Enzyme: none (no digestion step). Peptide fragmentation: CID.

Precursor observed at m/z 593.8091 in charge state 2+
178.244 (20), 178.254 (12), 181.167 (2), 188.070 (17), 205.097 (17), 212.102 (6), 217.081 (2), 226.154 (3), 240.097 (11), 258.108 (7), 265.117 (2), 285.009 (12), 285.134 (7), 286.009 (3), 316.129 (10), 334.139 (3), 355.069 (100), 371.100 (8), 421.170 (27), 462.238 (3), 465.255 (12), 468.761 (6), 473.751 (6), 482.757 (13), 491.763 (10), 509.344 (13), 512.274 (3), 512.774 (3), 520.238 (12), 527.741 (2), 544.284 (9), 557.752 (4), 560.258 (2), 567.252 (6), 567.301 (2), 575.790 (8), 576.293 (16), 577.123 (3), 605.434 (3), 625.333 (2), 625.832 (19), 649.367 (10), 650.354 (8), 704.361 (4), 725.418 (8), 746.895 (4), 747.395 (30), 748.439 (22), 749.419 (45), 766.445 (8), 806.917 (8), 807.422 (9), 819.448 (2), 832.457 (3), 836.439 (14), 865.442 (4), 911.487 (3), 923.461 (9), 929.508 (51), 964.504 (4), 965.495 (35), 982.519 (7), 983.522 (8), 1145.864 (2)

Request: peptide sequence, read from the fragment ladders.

Precursor at m/z 593.8091 and 2+, hence neutral mass 1185.604 Da.

The y series is read from the C-terminus and starts from water plus a proton (19.018):
y1 205.097: +186.079 = W
y2 334.139: +129.042 = E
y3 421.170: +87.031 = S
y4 520.238: +99.068 = V
y6 704.361: +184.123 = possibly A + L/I (order not shown)
y7 832.457: +128.096 = K
y8 929.508: +97.051 = P
Delta mass, final y ion to intact peptide (MH+): 257.10 = possibly A + W, or E + Q (order not shown)

b ladder, starting at 1.007 for a proton, read from the N-terminus:
b2 258.108: +257.101 = possibly A + W, or E + Q (order not shown)
b ion 766.445: +508.337 = residues left unassigned
b ion 982.519: +216.074 = possibly C + L/I, or D + T, or E + S (order not shown)
From the last b ion up to MH+ less water: 186.08 = W

What the steps support is [257.101 Da]PK[184.123 Da]VSEW; they leave the rest open.

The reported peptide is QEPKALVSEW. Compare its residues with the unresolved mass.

Gap 257.101 -> QE (257.101)
Gap 184.123 -> AL (184.121)
Calculated mass 1185.603 Da; observed 1185.604 Da.

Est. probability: 99%
Annotation:
* 929.508 = y8
* 749.419 = b7-NH3
* 965.495 = b9-NH3
* 421.170 = y3
* 748.439 = b7-H2O
* 205.097 = y1
* 482.757 = b9-H2O++
* 509.344 = internal PKALV
* 520.238 = y4
* 465.255 = y8++
* 240.097 = b2-H2O
* 491.763 = b9++
* 316.129 = y2-H2O
* 649.367 = b6-H2O
* 766.445 = b7
* 983.522 = b9 M+1
* 650.354 = b6-NH3
* 982.519 = b9
* 258.108 = b2
* 704.361 = y6
* 964.504 = b9-H2O
* 334.139 = y2
* 832.457 = y7
* 226.154 = internal PK
* 217.081 = internal SE